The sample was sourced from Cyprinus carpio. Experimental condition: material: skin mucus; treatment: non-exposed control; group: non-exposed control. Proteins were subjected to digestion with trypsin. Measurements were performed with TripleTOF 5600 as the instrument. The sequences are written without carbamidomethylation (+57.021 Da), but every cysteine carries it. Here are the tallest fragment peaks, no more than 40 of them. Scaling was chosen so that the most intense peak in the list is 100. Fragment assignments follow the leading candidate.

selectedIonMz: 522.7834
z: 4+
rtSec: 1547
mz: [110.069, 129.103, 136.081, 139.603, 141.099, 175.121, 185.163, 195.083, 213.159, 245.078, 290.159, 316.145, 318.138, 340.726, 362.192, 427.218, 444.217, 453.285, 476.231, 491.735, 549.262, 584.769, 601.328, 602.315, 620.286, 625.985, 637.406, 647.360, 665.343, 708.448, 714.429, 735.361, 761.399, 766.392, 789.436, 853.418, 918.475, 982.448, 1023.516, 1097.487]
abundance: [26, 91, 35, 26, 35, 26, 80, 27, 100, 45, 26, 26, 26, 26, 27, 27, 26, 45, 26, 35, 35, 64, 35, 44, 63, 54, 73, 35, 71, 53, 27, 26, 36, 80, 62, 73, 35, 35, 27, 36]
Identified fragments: 175.121 [y1 +R]; 665.343 [y6]; 766.392 [y7 +T]; 853.418 [y8 +S]; 427.218 [y8++]; 982.448 [y9 +E]; 491.735 [y9++]; 1097.487 [y10 +D]; 584.769 [y11++ +A]; 620.286 [y12++ +A]; 602.315 [y18+++]; 625.985 [y19+++ +A]; 213.159 [b2 +IV]; 185.163 [a2]; 245.078 [internal DE]; 453.285 [internal PGKGI]
Proposed peptides:
1. IVAPGKGILAADESTGSM[Oxidation]AKR (confidence 0.99)
Explained intensity: 50%